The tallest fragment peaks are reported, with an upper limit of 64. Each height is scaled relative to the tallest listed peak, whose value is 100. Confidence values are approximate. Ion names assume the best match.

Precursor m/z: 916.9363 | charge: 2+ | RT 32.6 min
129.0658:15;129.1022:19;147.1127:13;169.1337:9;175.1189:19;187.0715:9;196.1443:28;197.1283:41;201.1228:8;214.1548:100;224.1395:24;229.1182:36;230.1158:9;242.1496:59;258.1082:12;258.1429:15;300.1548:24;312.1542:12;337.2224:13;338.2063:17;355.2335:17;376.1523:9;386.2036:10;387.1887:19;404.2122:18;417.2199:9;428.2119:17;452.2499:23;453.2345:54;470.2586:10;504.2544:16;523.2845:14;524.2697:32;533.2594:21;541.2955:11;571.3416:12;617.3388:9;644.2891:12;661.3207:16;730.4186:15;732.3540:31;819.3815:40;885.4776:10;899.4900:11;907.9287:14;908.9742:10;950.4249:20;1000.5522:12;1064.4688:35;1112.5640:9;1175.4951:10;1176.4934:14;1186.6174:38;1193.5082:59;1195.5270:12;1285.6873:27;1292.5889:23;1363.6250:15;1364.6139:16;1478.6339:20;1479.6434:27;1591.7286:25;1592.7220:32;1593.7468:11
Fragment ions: {"129.1022": "y1-H2O", "147.1127": "y1", "187.0715": "DA internal", "201.1228": "ID-CO internal", "214.1548": "a2", "224.1395": "b2-H2O", "229.1182": "ID internal", "242.1496": "b2", "258.1082": "QE internal", "258.1429": "y2-H2O", "300.1548": "IDA internal", "337.2224": "b3-H2O", "338.2063": "b3-NH3", "355.2335": "b3", "386.2036": "y3-H2O", "387.1887": "y3-NH3", "404.2122": "y3", "452.2499": "b4-H2O", "453.2345": "b4-NH3", "470.2586": "b4", "523.2845": "b5-H2O", "524.2697": "b5-NH3", "533.2594": "y4", "541.2955": "b5", "644.2891": "y5-NH3", "661.3207": "y5", "732.3540": "y6", "819.3815": "y7", "907.9287": "parent-H2O(2+)", "950.4249": "y8", "1064.4688": "y9", "1175.4951": "y10-H2O", "1176.4934": "y10-NH3", "1193.5082": "y10", "1292.5889": "y11", "1363.6250": "y12", "1478.6339": "y13", "1479.6434": "y13 iso1", "1591.7286": "y14", "1592.7220": "y14 iso1"}
Proposed peptides:
  QIIDAVENMSAQEQEK (99%)
Molecular formula: C75H125N21O30S; Calculated mass: 1831.8622 Da; Bonds covered: 13 of 15; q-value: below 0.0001; Precursor neutral mass: 1831.858 Da

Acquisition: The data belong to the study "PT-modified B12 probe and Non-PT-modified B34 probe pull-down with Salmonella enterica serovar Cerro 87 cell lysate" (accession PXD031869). The sample material stems from Salmonella enterica subsp. enterica serovar Cerro. Conditions of this sample: strain: Cerro 87; material: cell lysate pull-down; medium: LB; treatment: PT-modified DNA probe B12 pull-down. The peptides come from proteins digested with trypsin. The instrument used was Q Exactive.